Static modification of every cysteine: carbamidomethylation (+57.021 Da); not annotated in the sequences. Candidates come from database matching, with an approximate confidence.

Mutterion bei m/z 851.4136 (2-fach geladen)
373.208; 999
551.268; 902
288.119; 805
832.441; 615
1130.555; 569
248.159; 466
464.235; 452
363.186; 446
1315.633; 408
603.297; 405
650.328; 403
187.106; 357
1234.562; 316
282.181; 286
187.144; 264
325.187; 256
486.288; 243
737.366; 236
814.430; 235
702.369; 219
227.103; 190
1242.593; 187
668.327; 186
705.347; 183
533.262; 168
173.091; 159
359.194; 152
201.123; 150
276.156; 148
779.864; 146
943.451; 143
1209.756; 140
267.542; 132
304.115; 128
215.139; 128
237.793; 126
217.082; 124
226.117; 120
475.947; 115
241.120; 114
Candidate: TADVGQGEELSEIPEK (prob. 99%)
Modifications: none; Error: +1.3 ppm; Share of listed intensity explained: 34%; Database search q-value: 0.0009; Protein match: Argininosuccinate synthase (argG, O67213); Residues: 34-49; Organism: Aquifex aeolicus; Cleavage: one end was not made by the enzyme; Residues whose order the peaks leave open: T1-A2, G5-Q6, G7-L10, S11-E12, E15-K16
Assignments:
  173.091 b2
  276.156 y2
  288.119 b3
  373.208 y3
  464.235 y8-NH3++
  486.288 y4
  702.369 y6
  1130.555 y10
  1315.633 y12

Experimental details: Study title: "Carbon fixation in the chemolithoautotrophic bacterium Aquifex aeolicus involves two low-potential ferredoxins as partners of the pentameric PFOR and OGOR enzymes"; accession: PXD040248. Sample from Aquifex aeolicus. Experimental condition: strain: VF5; material: cells; medium: SME mineral medium with thiosulfate under H2/CO2; time: late exponential phase; extract: total protein extract (5% SDS), S-Trap digestion. enzyme=trypsin. The spectra come from Q Exactive, and fragmentation was by HCD.